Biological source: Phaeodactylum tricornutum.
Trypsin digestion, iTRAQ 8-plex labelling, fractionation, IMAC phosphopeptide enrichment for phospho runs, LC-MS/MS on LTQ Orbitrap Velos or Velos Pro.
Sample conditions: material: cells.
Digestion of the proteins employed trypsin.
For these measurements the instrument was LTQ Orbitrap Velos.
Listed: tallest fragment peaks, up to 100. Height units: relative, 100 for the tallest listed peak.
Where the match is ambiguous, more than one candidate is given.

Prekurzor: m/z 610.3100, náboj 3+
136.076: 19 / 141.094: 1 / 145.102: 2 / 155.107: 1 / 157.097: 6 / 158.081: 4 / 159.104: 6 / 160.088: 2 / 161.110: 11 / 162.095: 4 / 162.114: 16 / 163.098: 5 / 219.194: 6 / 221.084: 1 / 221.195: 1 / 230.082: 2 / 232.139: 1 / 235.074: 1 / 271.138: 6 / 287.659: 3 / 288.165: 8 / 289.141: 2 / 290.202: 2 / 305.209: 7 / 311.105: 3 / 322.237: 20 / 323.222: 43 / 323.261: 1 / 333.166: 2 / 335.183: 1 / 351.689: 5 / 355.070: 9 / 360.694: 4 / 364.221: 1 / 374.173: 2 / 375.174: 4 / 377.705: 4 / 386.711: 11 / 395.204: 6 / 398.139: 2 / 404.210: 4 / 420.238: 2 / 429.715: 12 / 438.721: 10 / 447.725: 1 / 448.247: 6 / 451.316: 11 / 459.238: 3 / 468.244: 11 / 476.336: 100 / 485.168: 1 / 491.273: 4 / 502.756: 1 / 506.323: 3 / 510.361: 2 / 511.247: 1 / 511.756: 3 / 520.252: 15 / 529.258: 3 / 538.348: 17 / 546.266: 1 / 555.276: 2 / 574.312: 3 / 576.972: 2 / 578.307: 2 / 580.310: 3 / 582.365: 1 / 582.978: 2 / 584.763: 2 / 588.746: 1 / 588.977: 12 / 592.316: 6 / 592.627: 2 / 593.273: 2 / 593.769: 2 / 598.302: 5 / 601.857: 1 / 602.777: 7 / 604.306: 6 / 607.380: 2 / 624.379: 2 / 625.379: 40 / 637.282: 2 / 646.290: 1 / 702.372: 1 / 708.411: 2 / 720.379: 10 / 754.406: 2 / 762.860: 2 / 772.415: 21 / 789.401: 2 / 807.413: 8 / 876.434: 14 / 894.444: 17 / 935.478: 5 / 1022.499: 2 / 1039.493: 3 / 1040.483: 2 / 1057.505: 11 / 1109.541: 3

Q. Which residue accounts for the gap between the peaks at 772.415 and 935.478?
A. gap=163.063; residue=tyrosine (Y); residue mass=163.063

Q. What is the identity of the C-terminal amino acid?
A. Residue: lysine (K).

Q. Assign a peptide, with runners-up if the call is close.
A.
#1 (itraq8)-DATQSSYM(ox)SSK(itraq8) [0.99]

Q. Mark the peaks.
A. 136.076 = Y immonium, 305.209 = cleaved tag, 377.705 = y4-H2O++, 386.711 = y4++, 398.139 = int SYM(ox), 420.238 = b1+, 451.316 = y1+, 459.238 = y5-H2O++, 468.244 = y5++, 485.168 = int SSYM(ox), 491.273 = b2+, 502.756 = y6-H2O++, 511.756 = y6++, 538.348 = y2+, 546.266 = y7-H2O++, 555.276 = y7++, 574.312 = b3-H2O+, 588.977 = parent-CH4SO+++, 592.316 = b3+, 604.306 = parent-H2O+++, 625.379 = y3+, 702.372 = b4-H2O+, 720.379 = b4+, 754.406 = y4-H2O+, 772.415 = y4+, 789.401 = b5-H2O+, 807.413 = b5+, 876.434 = b6-H2O+, 894.444 = b6+, 935.478 = y5+, 1039.493 = b7-H2O+, 1040.483 = b7-NH3+, 1057.505 = b7+, 1109.541 = y7+